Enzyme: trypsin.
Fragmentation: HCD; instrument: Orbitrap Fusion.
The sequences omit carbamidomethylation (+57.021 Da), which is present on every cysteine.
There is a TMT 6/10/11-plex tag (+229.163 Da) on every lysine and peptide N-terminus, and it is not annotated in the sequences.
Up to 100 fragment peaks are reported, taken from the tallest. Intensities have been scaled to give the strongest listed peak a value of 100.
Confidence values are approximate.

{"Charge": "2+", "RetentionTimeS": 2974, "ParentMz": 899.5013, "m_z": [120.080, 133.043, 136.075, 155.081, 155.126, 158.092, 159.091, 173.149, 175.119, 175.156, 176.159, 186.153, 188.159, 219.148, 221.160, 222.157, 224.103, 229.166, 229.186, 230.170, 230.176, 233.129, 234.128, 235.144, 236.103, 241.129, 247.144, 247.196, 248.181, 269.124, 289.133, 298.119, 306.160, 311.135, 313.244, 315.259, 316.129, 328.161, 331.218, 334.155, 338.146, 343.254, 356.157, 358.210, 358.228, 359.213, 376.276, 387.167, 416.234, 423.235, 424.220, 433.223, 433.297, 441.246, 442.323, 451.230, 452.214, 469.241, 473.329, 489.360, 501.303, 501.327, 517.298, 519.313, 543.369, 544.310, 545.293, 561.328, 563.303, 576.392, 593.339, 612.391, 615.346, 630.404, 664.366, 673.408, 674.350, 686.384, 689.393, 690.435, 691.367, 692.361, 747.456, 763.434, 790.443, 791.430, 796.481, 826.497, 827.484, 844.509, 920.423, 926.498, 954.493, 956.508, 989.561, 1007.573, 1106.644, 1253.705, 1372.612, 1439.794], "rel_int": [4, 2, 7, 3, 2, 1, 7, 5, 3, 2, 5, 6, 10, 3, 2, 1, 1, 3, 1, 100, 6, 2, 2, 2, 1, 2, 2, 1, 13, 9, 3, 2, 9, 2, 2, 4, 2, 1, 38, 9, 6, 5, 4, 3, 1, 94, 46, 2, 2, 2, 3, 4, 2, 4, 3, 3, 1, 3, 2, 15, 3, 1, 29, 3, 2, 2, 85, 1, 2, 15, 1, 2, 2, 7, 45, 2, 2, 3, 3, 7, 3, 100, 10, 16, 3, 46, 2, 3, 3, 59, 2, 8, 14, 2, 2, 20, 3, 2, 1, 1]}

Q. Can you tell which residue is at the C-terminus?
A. Residue: lysine (K).

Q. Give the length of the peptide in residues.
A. 11 residues long.

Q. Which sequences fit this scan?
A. EWFVYPGNSLK (99%)

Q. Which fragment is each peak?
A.
ion	m/z
imm F	120.08
imm Y	136.08
int PG	155.08
imm W	159.09
int FV-CO	219.15
whole tag	230.17
int FV	247.14
int PGN	269.12
int WF-CO	306.16
a1	331.22
int WF	334.16
int PGNS	356.16
b1	359.21
y1	376.28
int WFV	433.22
int PGNSL	469.24
y2	489.36
a2	517.30
b2	545.29
y3	576.39
a3	664.37
y4-NH3	673.41
b3-H2O	674.35
y4	690.44
b3	692.36
y5	747.46
a4	763.43
b4	791.43
y6-H2O	826.50
y6-NH3	827.48
y6	844.51
a5	926.50
b5	954.49
y7-H2O	989.56
y7	1007.57
y8	1106.64
y9	1253.71
y10	1439.79

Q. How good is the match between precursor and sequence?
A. The calculated value is m/z 899.5006, and the resulting error is +0.7 ppm.

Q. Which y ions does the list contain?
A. y1, y2, y3, y4, y5, y6, y7, y8, y9 and y10.